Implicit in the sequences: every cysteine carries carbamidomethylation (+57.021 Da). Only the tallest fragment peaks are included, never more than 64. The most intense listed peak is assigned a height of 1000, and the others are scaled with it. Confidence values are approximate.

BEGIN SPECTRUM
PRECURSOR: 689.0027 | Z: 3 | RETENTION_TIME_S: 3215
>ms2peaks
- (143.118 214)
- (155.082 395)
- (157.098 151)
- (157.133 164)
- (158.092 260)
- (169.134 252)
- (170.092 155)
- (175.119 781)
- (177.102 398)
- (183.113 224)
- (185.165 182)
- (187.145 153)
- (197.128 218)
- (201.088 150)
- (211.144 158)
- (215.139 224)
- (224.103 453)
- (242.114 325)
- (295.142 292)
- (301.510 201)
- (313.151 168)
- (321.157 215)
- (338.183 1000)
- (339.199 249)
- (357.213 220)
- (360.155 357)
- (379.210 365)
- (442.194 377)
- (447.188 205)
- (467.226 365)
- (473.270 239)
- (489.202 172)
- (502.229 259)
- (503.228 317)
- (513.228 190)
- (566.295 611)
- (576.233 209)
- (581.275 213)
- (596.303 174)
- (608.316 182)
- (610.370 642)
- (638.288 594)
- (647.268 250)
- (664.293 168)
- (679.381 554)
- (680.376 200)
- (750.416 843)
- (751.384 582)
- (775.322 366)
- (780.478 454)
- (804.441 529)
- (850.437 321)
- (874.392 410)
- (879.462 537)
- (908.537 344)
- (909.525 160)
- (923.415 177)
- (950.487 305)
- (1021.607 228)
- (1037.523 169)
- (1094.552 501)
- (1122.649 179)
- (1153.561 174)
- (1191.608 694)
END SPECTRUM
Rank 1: SPFDEAQVPGSAEALVEYR (prob. 99%)
Cleavages seen: 15 of 18
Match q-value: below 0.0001
Protein: PAC2 family protein (OGH68_08600, A0ABY6I5M4)
Position in protein: 171-189
Residues whose order the peaks leave open: S1-D4
Annotation: y1 = 175.119; y2 = 338.183; y3 = 467.226; y4 = 566.295; y5 = 679.381; y6 = 750.416; y7 = 879.462; y8 = 950.487; y9 = 1037.523; y10 = 1094.552; y11 = 1191.608; y11++ = 596.303; b4 = 447.188; b5 = 576.233; b6 = 647.268; b7 = 775.322; b8 = 874.392; y1-NH3 = 158.092; y2-NH3 = 321.157; a2 = 157.098; internal PG = 155.082; internal VP-CO = 169.134; internal VP = 197.128; internal EA = 201.088; internal PGS-H2O = 224.103; internal PGS = 242.114; internal PGSA = 313.151; internal PFD = 360.155; internal PGSAE = 442.194; internal PFDE = 489.202; internal PGSAEA = 513.228

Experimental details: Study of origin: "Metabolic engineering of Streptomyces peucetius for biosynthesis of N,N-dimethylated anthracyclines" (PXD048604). Species: Streptomyces peucetius subsp. caesius. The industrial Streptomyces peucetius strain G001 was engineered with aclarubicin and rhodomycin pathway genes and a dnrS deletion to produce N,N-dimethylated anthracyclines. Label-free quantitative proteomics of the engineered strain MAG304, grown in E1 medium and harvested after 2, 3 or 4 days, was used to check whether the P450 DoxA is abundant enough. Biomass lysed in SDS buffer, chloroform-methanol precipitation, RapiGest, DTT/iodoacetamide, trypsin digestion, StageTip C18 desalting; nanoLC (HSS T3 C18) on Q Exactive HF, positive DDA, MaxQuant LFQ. The digest was prepared with trypsin. Acquisition: HCD on Q Exactive HF.